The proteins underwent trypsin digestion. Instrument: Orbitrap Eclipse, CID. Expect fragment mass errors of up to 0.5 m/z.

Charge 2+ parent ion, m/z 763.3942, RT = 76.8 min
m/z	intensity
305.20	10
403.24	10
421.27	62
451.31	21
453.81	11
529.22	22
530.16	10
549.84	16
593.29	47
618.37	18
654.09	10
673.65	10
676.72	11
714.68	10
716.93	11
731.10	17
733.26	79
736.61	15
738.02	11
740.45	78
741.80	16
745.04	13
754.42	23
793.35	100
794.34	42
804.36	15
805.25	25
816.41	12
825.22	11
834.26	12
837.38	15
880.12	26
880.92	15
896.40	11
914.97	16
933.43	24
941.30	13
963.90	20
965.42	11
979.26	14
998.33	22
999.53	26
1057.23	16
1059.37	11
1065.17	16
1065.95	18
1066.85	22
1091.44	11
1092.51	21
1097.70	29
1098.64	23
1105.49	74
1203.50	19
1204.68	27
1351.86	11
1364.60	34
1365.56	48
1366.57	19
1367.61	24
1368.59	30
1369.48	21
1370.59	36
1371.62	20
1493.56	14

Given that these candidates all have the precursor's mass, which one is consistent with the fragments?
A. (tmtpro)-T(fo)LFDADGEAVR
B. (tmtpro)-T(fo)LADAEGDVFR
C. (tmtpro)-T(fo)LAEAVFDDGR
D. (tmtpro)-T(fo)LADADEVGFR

(tmtpro)-T(fo)LADAEGDVFR, listed as B.

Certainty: 90%
Matched peaks: 421.27 -> y3; 593.29 -> y5; 793.35 -> y7; 1092.51 -> y10; 618.37 -> b3; 733.26 -> b4; 804.36 -> b5; 933.43 -> b6; 1105.49 -> b8; 1204.68 -> b9; 403.24 -> y3-H2O; 529.22 -> b2-H2O; 754.42 -> precursor-H2O^2; 530.16 -> b2-H2O M+1; 794.34 -> y7 M+1